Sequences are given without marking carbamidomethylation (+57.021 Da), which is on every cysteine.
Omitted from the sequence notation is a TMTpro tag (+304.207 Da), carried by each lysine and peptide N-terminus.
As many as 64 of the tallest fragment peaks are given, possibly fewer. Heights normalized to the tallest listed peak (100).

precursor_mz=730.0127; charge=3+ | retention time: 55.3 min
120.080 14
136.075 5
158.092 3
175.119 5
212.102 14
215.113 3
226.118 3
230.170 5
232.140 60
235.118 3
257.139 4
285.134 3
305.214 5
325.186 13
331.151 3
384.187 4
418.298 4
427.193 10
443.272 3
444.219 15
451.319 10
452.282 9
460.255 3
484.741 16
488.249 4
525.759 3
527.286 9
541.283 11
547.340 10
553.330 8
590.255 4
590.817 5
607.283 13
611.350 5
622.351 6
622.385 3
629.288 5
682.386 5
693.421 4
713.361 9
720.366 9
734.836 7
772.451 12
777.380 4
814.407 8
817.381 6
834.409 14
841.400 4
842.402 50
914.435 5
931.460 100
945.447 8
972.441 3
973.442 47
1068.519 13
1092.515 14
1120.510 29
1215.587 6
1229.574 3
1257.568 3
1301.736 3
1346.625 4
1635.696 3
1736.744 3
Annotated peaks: y1 (175.119); y2 (232.140); y4 (444.219); y5 (607.283); y6 (720.366); y7 (834.409); y8 (931.460); y9 (1068.519); y10 (1215.587); y11 (1346.625); y13 (1635.696); y14 (1736.744); b1 (452.282); b2 (553.330); b3 (713.361); b4 (842.402); b5 (973.442); b6 (1120.510); b7 (1257.568); b7++ (629.288); b9++ (734.836); y1-NH3 (158.092); y2-NH3 (215.113); y4-NH3 (427.193); y5-NH3 (590.255); y7-NH3 (817.381); y8-NH3 (914.435); y9-H2O++ (525.759); a4 (814.407); a5 (945.447); a6 (1092.515); a7 (1229.574); int(PN) (212.102); int(HP) (235.118); int(FH-CO) (257.139); int(FH) (285.134); int(PNI) (325.186); int(PNIY) (488.249); F immonium (120.080); Y immonium (136.075); cleaved tag (305.214)
Hits:
* FTCEMFHPNIYPDGR (0.99)
Modifications: only the fixed ones; Explained intensity: 80%; Bond coverage: 13 of 14; From protein: Ubiquitin-conjugating enzyme E2 G2 (UBE2G2, P60604); Taxon: Homo sapiens; Order taken from the database: P12-D13

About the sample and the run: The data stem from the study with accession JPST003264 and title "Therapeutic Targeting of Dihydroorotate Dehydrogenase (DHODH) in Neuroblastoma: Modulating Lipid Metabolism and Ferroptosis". organism=Homo sapiens. The peptides result from digestion with trypsin. Instrument and fragmentation method: Orbitrap Fusion Lumos, HCD.